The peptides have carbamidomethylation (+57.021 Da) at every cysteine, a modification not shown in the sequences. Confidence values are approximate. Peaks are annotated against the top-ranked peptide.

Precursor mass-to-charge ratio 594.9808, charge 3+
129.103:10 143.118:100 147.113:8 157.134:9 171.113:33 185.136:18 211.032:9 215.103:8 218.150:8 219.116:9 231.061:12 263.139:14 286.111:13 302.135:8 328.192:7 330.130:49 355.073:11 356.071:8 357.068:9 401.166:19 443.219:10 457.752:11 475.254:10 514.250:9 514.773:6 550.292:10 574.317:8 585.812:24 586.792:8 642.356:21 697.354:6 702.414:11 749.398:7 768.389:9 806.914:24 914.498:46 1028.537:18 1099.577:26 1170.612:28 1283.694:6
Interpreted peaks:
y1: 147.113
y2: 218.150
y4: 475.254
y5: 574.317
y6: 702.414
y8: 914.498
y8++: 457.752
y9: 1028.537
y9++: 514.773
y10: 1099.577
y10++: 550.292
y11: 1170.612
y11++: 585.812
y12: 1283.694
y12++: 642.356
y14++: 749.398
y15++: 806.914
b2: 171.113
b4: 401.166
y1-H2O: 129.103
a2: 143.118
internal VD: 215.103
internal DD: 231.061
internal VDD: 330.130
internal PDKVEQ: 697.354
Top candidate: AVDDVIAANPDKVEQAK
Conf.: 99%
Formula: C76H127N21O28
Precursor mass error: +2.6 ppm
Share of listed intensity explained: 77%
Backbone bonds with an ion: 13 of 16
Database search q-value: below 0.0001
Protein's organism: Brucella abortus
Measured neutral mass: 1781.921 Da
Order taken from the database: A1-V2, P10-D11, E14-Q15

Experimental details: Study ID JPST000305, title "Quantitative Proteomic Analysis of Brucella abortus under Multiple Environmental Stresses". Source species: Brucella abortus. Brucella abortus was exposed for 3 h to seven single stresses (serum, nutrient starvation, acid/heat/salt/osmotic, peroxide/nitric oxide, oxygen deficiency, iron limitation, polymyxin B) and a combined multi-stress, then compared with a control grown in tryptic soy broth. Label-free proteomics quantified the proteome changes, with two biological and two technical replicates per condition. The sample: strain: 104-M; material: cells. Digested with trypsin. Instrument | Q Exactive.